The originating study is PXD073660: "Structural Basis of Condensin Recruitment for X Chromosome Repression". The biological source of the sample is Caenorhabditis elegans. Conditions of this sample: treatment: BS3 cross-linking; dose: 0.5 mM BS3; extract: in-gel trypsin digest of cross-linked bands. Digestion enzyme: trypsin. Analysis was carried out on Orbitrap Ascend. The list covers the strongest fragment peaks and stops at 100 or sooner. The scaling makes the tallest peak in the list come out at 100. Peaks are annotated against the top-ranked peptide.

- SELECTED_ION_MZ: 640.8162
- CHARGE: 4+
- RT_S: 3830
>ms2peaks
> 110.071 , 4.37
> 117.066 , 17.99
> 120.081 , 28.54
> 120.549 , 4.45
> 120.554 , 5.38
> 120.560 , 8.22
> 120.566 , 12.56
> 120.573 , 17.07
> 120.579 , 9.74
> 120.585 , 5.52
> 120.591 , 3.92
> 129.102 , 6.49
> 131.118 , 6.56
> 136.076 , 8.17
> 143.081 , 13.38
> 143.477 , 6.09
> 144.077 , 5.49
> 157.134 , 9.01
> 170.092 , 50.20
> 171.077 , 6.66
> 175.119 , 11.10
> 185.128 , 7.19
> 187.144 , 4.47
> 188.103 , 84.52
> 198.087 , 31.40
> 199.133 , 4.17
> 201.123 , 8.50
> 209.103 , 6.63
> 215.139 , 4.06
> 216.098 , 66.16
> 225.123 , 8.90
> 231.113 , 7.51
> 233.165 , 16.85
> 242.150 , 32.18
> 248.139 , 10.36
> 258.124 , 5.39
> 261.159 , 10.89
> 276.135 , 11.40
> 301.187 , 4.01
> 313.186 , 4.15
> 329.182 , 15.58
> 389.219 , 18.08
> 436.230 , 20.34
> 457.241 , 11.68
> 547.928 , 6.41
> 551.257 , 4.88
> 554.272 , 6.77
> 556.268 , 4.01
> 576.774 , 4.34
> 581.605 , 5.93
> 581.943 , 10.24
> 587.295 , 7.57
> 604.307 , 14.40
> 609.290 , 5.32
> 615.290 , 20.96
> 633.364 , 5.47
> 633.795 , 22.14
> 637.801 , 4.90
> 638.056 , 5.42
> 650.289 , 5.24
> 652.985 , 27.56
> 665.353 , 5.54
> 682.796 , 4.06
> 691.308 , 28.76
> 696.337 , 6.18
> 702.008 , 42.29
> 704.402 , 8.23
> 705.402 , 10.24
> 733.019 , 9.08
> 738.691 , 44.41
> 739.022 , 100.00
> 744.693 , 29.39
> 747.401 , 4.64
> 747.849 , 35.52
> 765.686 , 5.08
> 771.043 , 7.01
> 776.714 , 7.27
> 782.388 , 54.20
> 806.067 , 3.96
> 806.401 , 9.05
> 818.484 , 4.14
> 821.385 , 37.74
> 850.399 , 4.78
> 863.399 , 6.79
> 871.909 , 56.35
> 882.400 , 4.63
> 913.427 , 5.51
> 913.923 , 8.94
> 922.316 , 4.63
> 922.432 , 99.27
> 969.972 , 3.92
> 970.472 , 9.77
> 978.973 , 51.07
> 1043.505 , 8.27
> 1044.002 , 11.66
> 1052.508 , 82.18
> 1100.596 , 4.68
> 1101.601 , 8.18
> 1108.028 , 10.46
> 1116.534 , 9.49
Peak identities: 175.12 -> y1 | 436.23 -> y3 | 551.26 -> y4 | 276.14 -> y4^2 | 882.40 -> y7 | 576.77 -> y9^2 | 633.80 -> y10^2 | 691.31 -> y11^2 | 747.85 -> y12^2 | 821.39 -> y13^2 | 547.93 -> y13^3 | 871.91 -> y14^2 | 581.61 -> y14^3 | 922.43 -> y15^2 | 615.29 -> y15^3 | 978.97 -> y16^2 | 652.99 -> y16^3 | 1052.51 -> y17^2 | 702.01 -> y17^3 | 1116.53 -> y18^2 | 744.69 -> y18^3 | 782.39 -> y19^3 | 806.07 -> y20^3 | 216.10 -> b2 | 329.18 -> b3 | 457.24 -> b4 | 604.31 -> b5 | 682.80 -> y11-17^2 | 863.40 -> y14-17^2 | 913.43 -> y15-18^2 | 913.92 -> y15-17^2 | 969.97 -> y16-18^2 | 1043.51 -> y17-18^2 | 1044.00 -> y17-17^2 | 1108.03 -> y18-17^2 | 198.09 -> b2-18 | 117.07 -> a1 | 188.10 -> a2 | 301.19 -> a3 | 157.13 -> AI-28 internal | 185.13 -> AI internal | 187.14 -> LT-28 internal | 215.14 -> LT internal | 233.17 -> FL-28 internal | 242.15 -> IQ internal | 261.16 -> FL internal | 313.19 -> AIQ internal | 389.22 -> IQF internal | 110.07 -> imm H | 120.08 -> imm F | 581.94 -> y14^3 M+1 | 806.40 -> y20^3 M+1
Possible identities:
* (+57.02)-SAIQFLTTFLDNNRHGHDFNR, 75%